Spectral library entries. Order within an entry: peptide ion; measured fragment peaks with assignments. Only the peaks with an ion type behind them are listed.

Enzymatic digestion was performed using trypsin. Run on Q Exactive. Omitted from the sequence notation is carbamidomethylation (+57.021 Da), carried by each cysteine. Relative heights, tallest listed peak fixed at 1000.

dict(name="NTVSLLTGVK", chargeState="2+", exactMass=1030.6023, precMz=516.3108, mzs=[129.10, 130.09, 147.11, 173.13, 183.11, 187.11, 188.10, 198.09, 199.07, 201.12, 215.14, 216.10, 227.18, 246.18, 297.16, 298.14, 303.20, 314.21, 315.17, 371.23, 404.25, 630.42, 699.44, 717.45, 816.52], intensities=[406, 218, 391, 401, 123, 58, 621, 481, 59, 320, 154, 417, 54, 107, 139, 49, 364, 77, 121, 79, 552, 150, 71, 1000, 405], assignment=["y1-H2O+", "y1-NH3+", "y1+", "int. TV-CO", "int. TV-H2O", "int. VS", "a2+", "b2-H2O+", "b2-NH3+", "int. TV", "int. LT", "b2+", "int. LL", "y2+", "b3-H2O+", "b3-NH3+", "y3+", "int. SLL", "b3+", "int. LTGV", "y4+", "y6+", "y7-H2O+", "y7+", "y8+"])
Probability: 99%

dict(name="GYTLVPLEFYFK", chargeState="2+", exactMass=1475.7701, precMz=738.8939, mzs=[102.06, 120.08, 129.10, 130.09, 136.08, 147.11, 169.13, 183.15, 187.14, 193.10, 197.13, 211.14, 215.14, 221.09, 277.12, 283.14, 294.18, 304.13, 311.14, 322.14, 340.19, 417.21, 435.22, 457.24, 487.25, 604.31, 650.32, 733.35, 943.49], intensities=[51, 230, 212, 59, 594, 152, 70, 317, 306, 573, 65, 361, 254, 460, 103, 84, 202, 1000, 55, 740, 663, 215, 60, 245, 275, 157, 102, 73, 686], assignment=["immonium E", "immonium F", "y1-H2O+", "y1-NH3+", "immonium Y", "y1+", "int. VP-CO", "int. PL-CO", "int. TL-CO", "a2+", "int. VP", "int. PL", "int. TL", "b2+", "int. EF", "int. FY-CO", "y2+", "b3-H2O+", "int. FY", "b3+", "int. PLE", "b4-H2O+", "b4+", "y3+", "int. PLEF", "y4+", "int. PLEFY", "y5+", "y7+"])
Probability: 99%

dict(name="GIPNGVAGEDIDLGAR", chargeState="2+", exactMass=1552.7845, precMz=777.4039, mzs=[102.06, 129.07, 143.12, 158.09, 172.07, 175.12, 184.11, 212.10, 229.12, 269.13, 271.14, 286.15, 303.18, 368.19, 416.26, 644.37, 692.34, 759.39, 945.46, 1016.50, 1115.56, 1172.58, 1286.63], intensities=[82, 41, 89, 67, 42, 359, 39, 295, 48, 435, 62, 53, 52, 81, 433, 231, 69, 112, 672, 1000, 88, 267, 289], assignment=["immonium E", "int. AG", "a2+", "y1-NH3+", "int. NG", "y1+", "int. PN-CO", "int. PN", "int. DI", "int. PNG", "int. NGV", "y3-NH3+", "y3+", "int. PNGV", "y4+", "y6+", "y14++", "y7+", "y9+", "y10+", "y11+", "y12+", "y13+"])
Probability: 99%

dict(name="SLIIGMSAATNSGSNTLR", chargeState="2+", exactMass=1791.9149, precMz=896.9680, mzs=[104.05, 171.11, 173.13, 175.12, 189.07, 199.18, 201.12, 227.18, 258.09, 276.10, 284.20, 288.20, 296.20, 314.21, 389.19, 456.32, 466.30, 484.31, 486.27, 647.35, 734.39, 848.42, 932.45, 949.47, 1003.48, 1020.51, 1091.55, 1160.56, 1178.58, 1309.61, 1348.63, 1349.62, 1366.64, 1479.71], intensities=[71, 43, 404, 198, 24, 140, 872, 84, 23, 52, 40, 38, 35, 436, 48, 19, 31, 25, 18, 109, 139, 262, 34, 419, 33, 609, 371, 46, 818, 173, 31, 89, 1000, 306], assignment=["immonium M", "int. IG", "a2+", "y1+", "int. GM", "int. LI-CO", "b2+", "int. LI", "int. GMS-H2O", "int. GMS", "int. IIG", "y2+", "b3-H2O+", "b3+", "int. IGMS", "a5+", "b5-H2O+", "b5+", "y4-NH3+", "y6+", "y7+", "y8+", "y9-NH3+", "y9+", "y10-NH3+", "y10+", "y11+", "y12-H2O+", "y12+", "y13+", "y14-H2O+", "y14-NH3+", "y14+", "y15+"])
Probability: 99%